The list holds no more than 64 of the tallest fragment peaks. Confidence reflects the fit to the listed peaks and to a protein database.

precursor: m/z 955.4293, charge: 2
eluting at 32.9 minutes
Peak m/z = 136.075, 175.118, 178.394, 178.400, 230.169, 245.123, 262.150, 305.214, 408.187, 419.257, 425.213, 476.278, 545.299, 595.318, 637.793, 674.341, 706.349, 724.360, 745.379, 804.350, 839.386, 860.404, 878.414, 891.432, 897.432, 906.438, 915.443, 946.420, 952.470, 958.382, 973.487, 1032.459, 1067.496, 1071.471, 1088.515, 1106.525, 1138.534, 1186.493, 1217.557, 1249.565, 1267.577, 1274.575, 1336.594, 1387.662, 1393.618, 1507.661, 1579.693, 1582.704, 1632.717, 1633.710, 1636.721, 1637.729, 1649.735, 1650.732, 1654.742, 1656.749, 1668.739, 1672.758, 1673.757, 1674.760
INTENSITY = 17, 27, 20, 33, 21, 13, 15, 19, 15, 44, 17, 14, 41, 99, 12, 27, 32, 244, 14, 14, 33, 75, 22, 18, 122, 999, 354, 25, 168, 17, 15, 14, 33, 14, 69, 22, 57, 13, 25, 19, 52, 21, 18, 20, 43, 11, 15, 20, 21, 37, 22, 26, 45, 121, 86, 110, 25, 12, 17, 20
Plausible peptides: {"[TMTpro]-NGS[Phospho]EADIDEGLYSR": "secure"}
Monoisotopic mass: 1908.8427 Da
Precursor mass error: +0.7 ppm
Bond coverage: 12 of 13
Protein match: Ubiquitin-like modifier-activating enzyme 1 (UBA1, P22314)
Precursor neutral mass: 1908.844 Da
Order not shown by the fragments: G10-L11
Annotation: 906.44 (precursor-H3PO4++) | 724.36 (y6) | 952.47 (y8) | 595.32 (y5) | 860.40 (b6-H3PO4) | 1088.52 (b8-H3PO4) | 1138.53 (y10) | 1267.58 (y11) | 419.26 (b1) | 1393.62 (y13-H3PO4) | 545.30 (b3-H3PO4) | 1067.50 (y9) | 839.39 (y7) | 706.35 (y6-H2O) | 175.12 (y1) | 674.34 (b4-H3PO4) | 946.42 (precursor-H2O++) | 1217.56 (b9-H3PO4) | 1274.58 (b10-H3PO4) | 1387.66 (b11-H3PO4) | 305.21 (intact tag) | 1249.57 (y11-H2O) | 1336.59 (y12-H3PO4) | 958.38 (b6) | 136.08 (Y immonium) | 425.21 (y3) | 408.19 (y3-NH3) | 262.15 (y2) | 973.49 (b7-H3PO4) | 745.38 (b5-H3PO4) | 476.28 (b2) | 1071.47 (b7) | 245.12 (y2-NH3) | 1186.49 (b8)

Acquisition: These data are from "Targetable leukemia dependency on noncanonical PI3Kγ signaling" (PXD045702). Source organism: Homo sapiens. Urea lysis, reduction/alkylation, LysC/trypsin digestion, TMTpro-18plex labelling, Fe-NTA phosphopeptide enrichment (mini-phos), StageTip desalting; nanoLC on Accucore C18 column, Orbitrap Fusion Lumos with FAIMSpro, high-resolution MS2. Conditions of this sample: extract: phosphopeptide enrichment (Fe-NTA). Protein cleavage by trypsin. Mass spectrometer Orbitrap Fusion Lumos, fragmentation HCD.